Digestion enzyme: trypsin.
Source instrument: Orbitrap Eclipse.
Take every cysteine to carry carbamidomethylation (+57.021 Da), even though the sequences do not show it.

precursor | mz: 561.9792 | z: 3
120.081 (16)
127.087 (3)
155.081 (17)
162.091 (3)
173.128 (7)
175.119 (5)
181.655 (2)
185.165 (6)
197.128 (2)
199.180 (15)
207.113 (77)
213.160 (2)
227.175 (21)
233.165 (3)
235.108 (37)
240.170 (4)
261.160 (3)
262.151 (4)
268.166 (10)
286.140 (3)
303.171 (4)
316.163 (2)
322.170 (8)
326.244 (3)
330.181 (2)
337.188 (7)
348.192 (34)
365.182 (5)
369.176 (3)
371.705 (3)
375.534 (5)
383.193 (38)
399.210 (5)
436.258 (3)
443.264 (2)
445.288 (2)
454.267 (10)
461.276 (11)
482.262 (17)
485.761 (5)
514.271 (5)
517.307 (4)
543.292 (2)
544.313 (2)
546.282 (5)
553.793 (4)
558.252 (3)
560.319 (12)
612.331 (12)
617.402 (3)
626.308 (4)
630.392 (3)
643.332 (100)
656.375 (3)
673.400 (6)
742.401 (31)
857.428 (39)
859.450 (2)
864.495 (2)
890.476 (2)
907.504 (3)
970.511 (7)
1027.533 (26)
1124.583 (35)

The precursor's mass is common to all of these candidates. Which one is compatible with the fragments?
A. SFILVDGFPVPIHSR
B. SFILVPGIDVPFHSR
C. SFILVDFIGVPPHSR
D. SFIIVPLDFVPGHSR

SFILVPGIDVPFHSR, labeled B. Matches among the b and y ions: 8 for A, 18 for B, 8 for C and 10 for D.

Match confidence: 99%
Interpreted peaks: 175.119 [y1], 262.151 [y2], 399.210 [y3], 546.282 [y4], 643.332 [y5], 322.170 [y5(2+)], 742.401 [y6], 371.705 [y6(2+)], 857.428 [y7], 970.511 [y8], 485.761 [y8(2+)], 1027.533 [y9], 514.271 [y9(2+)], 1124.583 [y10], 612.331 [y11(2+)], 235.108 [b2], 348.192 [b3], 461.276 [b4], 626.308 [y5-NH3], 553.793 [y10-H2O(2+)], 330.181 [b3-H2O], 443.264 [b4-H2O], 207.113 [a2], 127.087 [internal PG-CO], 155.081 [internal PG], 185.165 [internal LV-CO], 197.128 [internal VP], 199.180 [internal IL-CO], 213.160 [internal LV], 227.175 [internal IL], 233.165 [internal FI-CO], 261.160 [internal FI], 268.166 [internal PGI], 286.140 [internal GID], 326.244 [internal ILV], 383.193 [internal PGID], 482.262 [internal PGIDV], 120.081 [imm F]